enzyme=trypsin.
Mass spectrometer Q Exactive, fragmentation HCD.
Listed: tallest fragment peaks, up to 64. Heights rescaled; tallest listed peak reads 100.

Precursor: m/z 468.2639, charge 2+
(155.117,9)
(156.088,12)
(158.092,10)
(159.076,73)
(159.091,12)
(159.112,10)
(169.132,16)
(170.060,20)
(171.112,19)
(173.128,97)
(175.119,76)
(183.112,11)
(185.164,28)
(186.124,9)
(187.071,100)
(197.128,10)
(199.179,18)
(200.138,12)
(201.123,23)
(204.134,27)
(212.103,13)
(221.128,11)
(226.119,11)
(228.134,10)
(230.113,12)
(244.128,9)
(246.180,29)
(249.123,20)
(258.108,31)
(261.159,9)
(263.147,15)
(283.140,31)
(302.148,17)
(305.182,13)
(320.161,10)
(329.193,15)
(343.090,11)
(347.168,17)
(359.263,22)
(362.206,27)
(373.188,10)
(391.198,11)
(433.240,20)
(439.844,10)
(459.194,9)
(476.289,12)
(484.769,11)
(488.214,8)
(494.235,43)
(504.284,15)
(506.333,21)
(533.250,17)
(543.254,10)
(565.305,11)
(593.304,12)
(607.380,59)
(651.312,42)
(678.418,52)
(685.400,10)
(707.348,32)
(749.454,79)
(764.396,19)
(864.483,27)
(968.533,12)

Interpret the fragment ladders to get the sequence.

Precursor at m/z 468.2639 and 2+, hence neutral mass 934.513 Da.

In the y series, reading runs from the C-terminus and begins at water plus a proton (19.018):
y2 246.180: +227.162 = tentatively K + V, order unknown
y3 359.263: +113.083 = L/I
y4 506.333: +147.070 = F
y5 607.380: +101.047 = T
y6 678.418: +71.038 = A
y7 749.454: +71.036 = A
y8 864.483: +115.029 = D
Difference between MH+ and the last y ion: 71.04 = A

Start at 1.007 (a proton) and follow the b series from the N-terminus:
b ion 187.071: +186.064 = tentatively W, or A + D, or E + G, order unknown
b ion 258.108: +71.037 = A

Sequence with mass gaps: ADAATFL(227.162 Da). Leu and Ile weigh the same, so both are written L.

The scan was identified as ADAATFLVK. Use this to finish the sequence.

Gap 227.162 -> VK (227.163)
Calculated mass 934.512 Da; observed 934.513 Da.

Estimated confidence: very strong
Annotated peaks: 159.076 a2, 187.071 b2, 226.119 int AAT-H2O, 230.113 a3, 244.128 int AAT, 246.180 y2, 258.108 b3, 302.148 int ATF-H2O, 320.161 int ATF, 359.263 y3, 362.206 int TFL, 391.198 int AATF, 506.333 y4, 607.380 y5, 678.418 y6, 749.454 y7, 864.483 y8